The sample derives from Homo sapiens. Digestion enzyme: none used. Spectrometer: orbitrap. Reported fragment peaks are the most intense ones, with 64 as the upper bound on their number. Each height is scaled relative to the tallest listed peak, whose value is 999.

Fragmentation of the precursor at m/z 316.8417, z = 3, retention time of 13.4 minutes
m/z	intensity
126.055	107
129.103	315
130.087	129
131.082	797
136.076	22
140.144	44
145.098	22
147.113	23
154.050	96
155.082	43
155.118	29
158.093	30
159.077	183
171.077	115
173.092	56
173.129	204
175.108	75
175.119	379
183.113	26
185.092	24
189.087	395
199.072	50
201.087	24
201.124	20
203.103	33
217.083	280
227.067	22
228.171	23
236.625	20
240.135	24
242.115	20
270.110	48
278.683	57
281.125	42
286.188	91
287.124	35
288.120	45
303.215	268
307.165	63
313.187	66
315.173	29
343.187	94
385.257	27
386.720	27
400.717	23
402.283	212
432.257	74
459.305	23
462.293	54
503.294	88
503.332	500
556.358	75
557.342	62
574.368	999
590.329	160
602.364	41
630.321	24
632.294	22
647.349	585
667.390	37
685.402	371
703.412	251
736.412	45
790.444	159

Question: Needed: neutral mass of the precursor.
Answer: The value is 947.503 Da, the product of (m/z − 1.00728) and 3.

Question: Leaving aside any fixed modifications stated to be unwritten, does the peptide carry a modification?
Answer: None.

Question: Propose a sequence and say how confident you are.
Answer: SASEATVKR - 99%

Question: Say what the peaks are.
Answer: 574.368 is y(5); 131.082 is a(2); 503.332 is y(4); 189.087 is internal-SE-CO; 175.119 is y(1); 685.402 is y(6)-H2O; 217.083 is internal-SE; 303.215 is y(2); 703.412 is y(6); 402.283 is y(3); 173.129 is internal-TV-CO; 159.077 is b(2); 790.444 is y(7); 286.188 is y(2)-NH3; 556.358 is y(5)-H2O; 557.342 is y(5)-NH3; 278.683 is y(5)-H2O 2+; 173.092 is internal-AT; 199.072 is internal-SE-H2O; 270.110 is internal-ASE-H2O; 288.120 is internal-ASE; 155.082 is internal-AT-H2O; 158.093 is y(1)-NH3; 385.257 is y(3)-NH3; 386.720 is y(7)-H2O 2+; 183.113 is internal-TV-H2O; 201.087 is internal-EA; 228.171 is internal-VK; 145.098 is internal-AT-CO; 201.124 is internal-TV

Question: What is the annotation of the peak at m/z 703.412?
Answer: At m/z 703.412: y(6), corresponding to the last 6 residues (EATVKR), charge 1+.

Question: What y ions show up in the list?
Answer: y1, y2, y3, y4, y5, y6 and y7.